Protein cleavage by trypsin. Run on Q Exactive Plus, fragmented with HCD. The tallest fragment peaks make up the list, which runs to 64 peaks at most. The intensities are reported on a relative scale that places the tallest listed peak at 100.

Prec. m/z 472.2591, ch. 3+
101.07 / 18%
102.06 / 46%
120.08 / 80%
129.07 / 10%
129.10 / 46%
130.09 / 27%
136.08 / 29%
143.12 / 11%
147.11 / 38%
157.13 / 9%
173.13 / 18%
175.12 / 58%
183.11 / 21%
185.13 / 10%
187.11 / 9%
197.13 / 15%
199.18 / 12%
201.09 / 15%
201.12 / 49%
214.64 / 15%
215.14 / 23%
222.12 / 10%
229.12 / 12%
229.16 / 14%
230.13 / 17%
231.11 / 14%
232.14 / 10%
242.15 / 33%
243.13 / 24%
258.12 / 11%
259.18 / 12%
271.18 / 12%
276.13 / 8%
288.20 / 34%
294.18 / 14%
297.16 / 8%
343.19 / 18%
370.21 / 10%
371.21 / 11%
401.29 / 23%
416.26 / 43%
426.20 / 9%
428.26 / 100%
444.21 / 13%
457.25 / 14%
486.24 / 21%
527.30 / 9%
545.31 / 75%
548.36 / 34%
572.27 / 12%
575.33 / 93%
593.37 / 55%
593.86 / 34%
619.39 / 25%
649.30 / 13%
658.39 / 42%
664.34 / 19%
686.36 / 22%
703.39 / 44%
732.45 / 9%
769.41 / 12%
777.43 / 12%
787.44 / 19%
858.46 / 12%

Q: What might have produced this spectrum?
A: LENSLAELEQLR (secure)

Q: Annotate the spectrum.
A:
- y4, 545.31
- y1, 175.12
- imm. E, 102.06
- y3, 416.26
- y5, 658.39
- y2, 288.20
- b2, 243.13
- a2, 215.14
- y6, 787.44
- imm. Q, 101.07
- b4, 444.21
- y2-NH3, 271.18
- y6-H2O, 769.41
- y7, 858.46
- b4-H2O, 426.20
- y4-H2O, 527.30

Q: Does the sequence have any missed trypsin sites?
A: The peptide contains none.

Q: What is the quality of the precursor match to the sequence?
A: The theoretical value, m/z 472.2561, yields a relative error of +6.4 ppm.